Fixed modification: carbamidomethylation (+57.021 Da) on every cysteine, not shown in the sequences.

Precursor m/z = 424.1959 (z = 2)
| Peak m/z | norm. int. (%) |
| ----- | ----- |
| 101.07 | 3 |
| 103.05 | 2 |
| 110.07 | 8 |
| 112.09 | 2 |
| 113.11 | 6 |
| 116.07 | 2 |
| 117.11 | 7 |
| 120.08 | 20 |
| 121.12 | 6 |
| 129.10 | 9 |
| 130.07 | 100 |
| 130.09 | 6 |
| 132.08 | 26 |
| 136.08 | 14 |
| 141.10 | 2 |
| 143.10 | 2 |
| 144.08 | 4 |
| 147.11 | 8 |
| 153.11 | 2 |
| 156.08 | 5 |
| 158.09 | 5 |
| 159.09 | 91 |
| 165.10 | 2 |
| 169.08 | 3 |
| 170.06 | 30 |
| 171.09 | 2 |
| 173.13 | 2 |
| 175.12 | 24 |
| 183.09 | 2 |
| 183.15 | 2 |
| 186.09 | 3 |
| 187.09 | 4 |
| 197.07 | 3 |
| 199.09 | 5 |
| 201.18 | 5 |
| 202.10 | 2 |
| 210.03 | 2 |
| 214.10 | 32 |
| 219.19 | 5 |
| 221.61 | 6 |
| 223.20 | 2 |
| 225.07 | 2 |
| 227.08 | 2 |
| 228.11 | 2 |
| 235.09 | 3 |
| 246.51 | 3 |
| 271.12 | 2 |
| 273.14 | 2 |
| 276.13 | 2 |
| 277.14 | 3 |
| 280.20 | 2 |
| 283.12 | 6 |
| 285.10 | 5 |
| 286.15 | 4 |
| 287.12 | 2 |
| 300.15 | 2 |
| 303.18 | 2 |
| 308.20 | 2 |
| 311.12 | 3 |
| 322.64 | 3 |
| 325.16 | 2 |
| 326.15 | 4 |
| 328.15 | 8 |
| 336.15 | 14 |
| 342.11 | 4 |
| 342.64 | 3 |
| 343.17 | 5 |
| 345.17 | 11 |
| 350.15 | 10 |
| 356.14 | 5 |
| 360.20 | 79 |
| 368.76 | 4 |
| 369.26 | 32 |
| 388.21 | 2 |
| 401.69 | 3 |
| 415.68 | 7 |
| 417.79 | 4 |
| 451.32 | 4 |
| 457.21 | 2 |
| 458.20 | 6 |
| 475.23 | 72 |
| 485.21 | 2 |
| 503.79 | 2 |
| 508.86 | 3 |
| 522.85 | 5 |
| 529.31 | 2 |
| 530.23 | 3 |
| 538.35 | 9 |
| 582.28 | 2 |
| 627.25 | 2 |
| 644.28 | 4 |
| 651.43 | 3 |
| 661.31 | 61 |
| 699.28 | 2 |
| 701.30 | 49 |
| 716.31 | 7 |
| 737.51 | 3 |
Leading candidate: WWDGQR
Confidence in the match: confident, 99%
PTMs: none
Elemental formula: C39H50N12O10
Calculated monoisotopic mass: 846.3773 Da
Explained intensity: 40%
Order not fixed by the main ion series: none
Labelled peaks: 175.12 = y1, 303.18 = y2, 360.20 = y3, 475.23 = y4, 661.31 = y5, 158.09 = y1-NH3, 286.15 = y2-NH3, 343.17 = y3-NH3, 457.21 = y4-H2O, 458.20 = y4-NH3, 644.28 = y5-NH3, 322.64 = y5-NH3^2, 345.17 = a2, 415.68 = parent-NH3^2, 101.07 = Q immonium, 112.09 = R-NH3 immonium, 159.09 = W immonium

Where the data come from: Sample source (organism): Homo sapiens. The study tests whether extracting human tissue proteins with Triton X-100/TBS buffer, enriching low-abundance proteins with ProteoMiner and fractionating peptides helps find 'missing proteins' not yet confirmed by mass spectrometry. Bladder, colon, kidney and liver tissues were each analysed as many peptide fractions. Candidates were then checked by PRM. Experimental condition: material: kidney tissue; method: LC-MS/MS, Q Exactive HF. The digest was prepared with trypsin. Dissociation method: HCD.